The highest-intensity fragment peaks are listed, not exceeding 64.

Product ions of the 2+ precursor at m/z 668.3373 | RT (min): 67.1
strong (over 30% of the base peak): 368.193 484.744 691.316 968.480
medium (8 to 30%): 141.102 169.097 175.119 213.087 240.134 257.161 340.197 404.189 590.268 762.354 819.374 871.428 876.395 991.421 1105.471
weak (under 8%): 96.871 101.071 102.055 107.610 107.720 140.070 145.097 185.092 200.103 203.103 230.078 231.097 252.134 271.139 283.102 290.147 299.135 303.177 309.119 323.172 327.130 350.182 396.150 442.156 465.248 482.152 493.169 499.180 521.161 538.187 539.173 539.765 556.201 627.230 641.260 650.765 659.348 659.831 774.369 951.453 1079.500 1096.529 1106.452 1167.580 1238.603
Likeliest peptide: PAAQPPDNEIQR
Conf.: 99%
Precursor error: +1.6 ppm
Share of listed intensity explained: 59%
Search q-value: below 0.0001
Measured neutral mass: 1334.660 Da
Peak labels: 101.071 Imm-Q | 102.055 Imm-E | 141.102 a2 | 169.097 b2 | 175.119 y1 | 185.092 int. PD-CO | 200.103 int. AQ | 213.087 int. PD | 230.078 int. DN | 240.134 b3 | 271.139 int. AAQ | 303.177 y2 | 323.172 int. QPP | 327.130 int. PDN | 340.197 a4 | 350.182 b4-H2O | 368.193 b4 | 465.248 b5 | 484.744 y8(2+) | 539.765 y9-H2O(2+) | 659.348 y5 | 774.369 y6 | 871.428 y7 | 951.453 y8-NH3 | 968.480 y8 | 1096.529 y9 | 1167.580 y10 | 1238.603 y11
Probable co-eluting peptide: ETNDGGATWNDR/2 at m/z 668.28, with 231.097 b2 | 290.147 y2 | 404.189 y3 | 590.268 y4 | 691.316 y5 | 762.354 y6 | 819.374 y7 | 876.395 y8 | 991.421 y9 | 1105.471 y10

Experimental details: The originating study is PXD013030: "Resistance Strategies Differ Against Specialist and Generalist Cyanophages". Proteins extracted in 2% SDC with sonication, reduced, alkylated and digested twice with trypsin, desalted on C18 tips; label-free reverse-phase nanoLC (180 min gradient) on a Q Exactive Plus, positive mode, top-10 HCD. Experimental condition: organism: Synechococcus; treatment: cyanophage infection. The protease here was trypsin. How were the ions fragmented? By HCD.